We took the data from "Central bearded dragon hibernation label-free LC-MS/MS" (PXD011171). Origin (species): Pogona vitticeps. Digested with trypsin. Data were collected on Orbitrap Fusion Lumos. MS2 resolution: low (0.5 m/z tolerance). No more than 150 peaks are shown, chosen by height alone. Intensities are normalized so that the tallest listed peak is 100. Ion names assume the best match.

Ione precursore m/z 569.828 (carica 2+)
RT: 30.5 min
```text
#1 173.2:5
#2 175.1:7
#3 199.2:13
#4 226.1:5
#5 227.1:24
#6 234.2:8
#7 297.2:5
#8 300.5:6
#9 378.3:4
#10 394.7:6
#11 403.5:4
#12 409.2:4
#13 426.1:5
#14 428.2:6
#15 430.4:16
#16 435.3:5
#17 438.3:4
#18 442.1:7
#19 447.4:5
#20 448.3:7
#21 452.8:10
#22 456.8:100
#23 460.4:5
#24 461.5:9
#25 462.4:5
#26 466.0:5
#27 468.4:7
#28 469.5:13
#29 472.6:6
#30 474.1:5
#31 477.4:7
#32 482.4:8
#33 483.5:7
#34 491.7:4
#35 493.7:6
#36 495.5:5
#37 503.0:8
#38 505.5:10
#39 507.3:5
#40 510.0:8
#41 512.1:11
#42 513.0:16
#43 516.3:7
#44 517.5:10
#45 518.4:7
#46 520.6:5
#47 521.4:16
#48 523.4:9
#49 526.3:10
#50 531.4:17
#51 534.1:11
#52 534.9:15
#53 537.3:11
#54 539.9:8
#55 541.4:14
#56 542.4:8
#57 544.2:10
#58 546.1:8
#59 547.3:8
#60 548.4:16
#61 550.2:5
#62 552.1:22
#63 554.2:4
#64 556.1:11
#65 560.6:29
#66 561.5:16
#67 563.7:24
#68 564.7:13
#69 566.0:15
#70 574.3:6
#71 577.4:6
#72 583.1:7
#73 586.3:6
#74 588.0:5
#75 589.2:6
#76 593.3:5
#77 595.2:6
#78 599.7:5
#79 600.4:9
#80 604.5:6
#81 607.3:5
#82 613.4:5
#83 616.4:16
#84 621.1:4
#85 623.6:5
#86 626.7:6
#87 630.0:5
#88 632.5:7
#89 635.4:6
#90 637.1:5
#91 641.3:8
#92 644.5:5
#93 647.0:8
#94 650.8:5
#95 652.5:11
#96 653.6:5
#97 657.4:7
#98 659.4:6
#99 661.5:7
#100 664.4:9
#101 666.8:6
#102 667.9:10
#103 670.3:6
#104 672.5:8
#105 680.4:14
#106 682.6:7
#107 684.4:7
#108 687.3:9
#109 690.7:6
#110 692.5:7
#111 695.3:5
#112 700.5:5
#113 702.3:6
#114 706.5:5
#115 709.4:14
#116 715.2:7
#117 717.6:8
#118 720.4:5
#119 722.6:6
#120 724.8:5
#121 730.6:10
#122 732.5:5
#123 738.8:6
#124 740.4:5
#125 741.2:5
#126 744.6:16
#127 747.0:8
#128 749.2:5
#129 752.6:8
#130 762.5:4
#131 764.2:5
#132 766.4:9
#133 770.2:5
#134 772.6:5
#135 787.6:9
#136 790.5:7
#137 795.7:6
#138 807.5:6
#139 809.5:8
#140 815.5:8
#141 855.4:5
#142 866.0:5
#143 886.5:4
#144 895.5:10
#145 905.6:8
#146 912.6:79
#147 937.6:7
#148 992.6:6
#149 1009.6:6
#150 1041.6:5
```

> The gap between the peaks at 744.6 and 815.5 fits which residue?
Delta = 70.9; match: alanine (A) (residue mass 71.0).

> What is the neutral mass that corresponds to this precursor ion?
Evaluating 2 × (m/z − 1.00728) gives 1137.641 Da.

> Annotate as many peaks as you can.
234.2 [y2 +SK], 430.4 [y4 +PV], 616.4 [y6 +SV], 744.6 [y7 +K], 815.5 [y8 +A], 912.6 [y9 +P], 456.8 [y9++], 1041.6 [y10 +E], 521.4 [y10++], 227.1 [b2 +PE], 523.4 [b5 +PAK], 709.4 [b7 +SV], 905.6 [b9 +PV], 992.6 [b10 +S], 593.3 [b6-NH3], 199.2 [a2]

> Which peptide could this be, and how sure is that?
PEPAKSVPVSK
Conf.: 0.99

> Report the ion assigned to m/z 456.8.
The peak at m/z 456.8 is y9++: the last 9 residues (PAKSVPVSK), charge 2+.

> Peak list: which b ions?
b2, b5, b7, b9 and b10.

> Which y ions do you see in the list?
y2, y4, y6, y7, y8, y9 and y10.

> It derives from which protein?
Histone H2B (LOC110076067, A0A6J0T9F4), residues 2 to 12.